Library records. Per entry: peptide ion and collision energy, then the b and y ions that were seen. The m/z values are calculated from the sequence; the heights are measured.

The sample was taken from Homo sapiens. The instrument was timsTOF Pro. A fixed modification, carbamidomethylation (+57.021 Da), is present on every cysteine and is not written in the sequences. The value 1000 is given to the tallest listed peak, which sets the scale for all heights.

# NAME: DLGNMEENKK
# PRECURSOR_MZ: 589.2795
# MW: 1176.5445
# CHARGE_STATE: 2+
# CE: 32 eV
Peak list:
275.208=748 = y2
286.140=595 = b3
389.251=648 = y3
400.183=955 = b4
518.293=784 = y4
531.223=910 = b5
647.336=703 = y5
660.266=1000 = b6
778.376=793 = y6
892.419=793 = y7
949.441=919 = y8
$$$$

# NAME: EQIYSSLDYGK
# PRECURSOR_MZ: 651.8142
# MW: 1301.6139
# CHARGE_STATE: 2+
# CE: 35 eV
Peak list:
367.198=719 = y3
482.225=602 = y4
595.309=1000 = y5
682.341=344 = y6
769.373=680 = y7
932.436=648 = y8
936.431=531 = b8
1045.520=258 = y9
$$$$

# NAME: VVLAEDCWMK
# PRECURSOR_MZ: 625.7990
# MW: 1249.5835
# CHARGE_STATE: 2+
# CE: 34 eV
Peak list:
199.144=667 = b2
312.228=638 = b3
464.233=356 = y3
624.263=294 = y4
739.290=1000 = y5
868.333=655 = y6
939.370=949 = y7
1052.454=994 = y8
1151.522=486 = y9
$$$$

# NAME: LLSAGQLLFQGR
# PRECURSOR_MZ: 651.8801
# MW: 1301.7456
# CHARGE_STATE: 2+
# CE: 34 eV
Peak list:
232.140=316 = y2
314.207=655 = b3
360.199=396 = y3
507.267=1000 = y4
570.325=345 = b6
620.352=418 = y5
733.436=893 = y6
796.493=232 = b8
861.494=622 = y7
918.516=774 = y8
943.561=51 = b9
989.553=672 = y9
1076.585=582 = y10
1189.669=401 = y11
$$$$

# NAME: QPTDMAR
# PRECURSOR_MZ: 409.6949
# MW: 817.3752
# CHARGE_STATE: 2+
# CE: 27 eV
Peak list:
246.156=554 = y2
327.166=856 = b3
377.197=1000 = y3
442.193=511 = b4
492.223=647 = y4
690.324=684 = y6
$$$$

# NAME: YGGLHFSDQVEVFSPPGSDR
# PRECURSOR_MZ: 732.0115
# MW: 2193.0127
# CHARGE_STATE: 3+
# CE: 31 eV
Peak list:
266.130=305 = y5^2+
290.146=242 = y2
314.656=265 = y6^2+
358.172=158 = y7^2+
434.199=144 = y4
503.225=51 = b9^2+
528.257=207 = b5
531.252=572 = y5
552.759=198 = b10^2+
617.280=670 = b11^2+
628.305=656 = y6
666.815=730 = b12^2+
715.337=1000 = y7
740.349=23 = b13^2+
762.357=121 = b7
783.865=188 = b14^2+
832.391=72 = b15^2+
862.405=412 = y8
877.384=200 = b8
952.944=319 = b18^2+
961.474=137 = y9
1005.442=128 = b9
1090.516=112 = y10
1104.511=146 = b10
1233.553=430 = b11
1566.722=21 = b14
$$$$

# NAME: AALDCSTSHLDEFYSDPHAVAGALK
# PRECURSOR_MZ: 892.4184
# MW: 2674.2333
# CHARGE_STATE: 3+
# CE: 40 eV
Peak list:
432.259=847 = y9^2+
459.293=420 = y5
531.223=307 = b5
558.361=480 = y6
614.820=780 = y12^2+
618.255=440 = b6
629.398=393 = y7
650.777=573 = b12^2+
688.354=1000 = y13^2+
752.875=567 = y14^2+
810.389=800 = y15^2+
849.359=640 = b15^2+
863.510=553 = y9
978.537=193 = y10
1023.929=653 = b18^2+
1059.447=460 = b19^2+
1065.569=653 = y11
1073.016=473 = y20^2+
1153.031=560 = y21^2+
1171.505=440 = b11
1173.011=207 = b22^2+
1208.529=606 = b23^2+
1210.545=547 = y22^2+
1610.679=387 = b14
$$$$

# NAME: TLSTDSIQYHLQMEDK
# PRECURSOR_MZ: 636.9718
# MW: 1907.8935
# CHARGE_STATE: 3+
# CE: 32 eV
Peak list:
403.219=816 = b4
596.277=816 = y9^2+
650.281=558 = y5
696.335=1000 = y11^2+
718.362=510 = b7
753.848=742 = y12^2+
763.365=422 = y6
804.372=680 = y13^2+
846.420=361 = b8
847.888=626 = y14^2+
900.424=463 = y7
1063.488=435 = y8
1191.546=442 = y9
$$$$

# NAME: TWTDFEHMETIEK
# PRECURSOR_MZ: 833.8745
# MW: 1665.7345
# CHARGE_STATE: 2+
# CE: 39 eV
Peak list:
276.155=1000 = y2
288.134=474 = b2
490.287=127 = y4
504.209=341 = b4
619.330=561 = y5
750.370=347 = y6
780.320=694 = b6
887.429=705 = y7
917.379=185 = b7
1016.472=208 = y8
1048.419=382 = b8
1379.615=295 = y11
$$$$

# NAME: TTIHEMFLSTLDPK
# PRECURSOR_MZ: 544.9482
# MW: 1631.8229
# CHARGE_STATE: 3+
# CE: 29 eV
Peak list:
244.166=580 = y2
573.324=479 = y5
582.288=346 = b5
659.329=1000 = y11^2+
660.356=776 = y6
713.329=702 = b6
773.440=585 = y7
860.397=489 = b7
973.481=431 = b8
1051.549=356 = y9
1180.592=48 = y10
$$$$

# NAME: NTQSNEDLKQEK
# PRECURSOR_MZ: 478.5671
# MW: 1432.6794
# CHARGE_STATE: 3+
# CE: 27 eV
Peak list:
323.200=1000 = y5^2+
404.214=600 = y3
760.420=783 = y6
889.463=530 = y7
1090.537=705 = y9
$$$$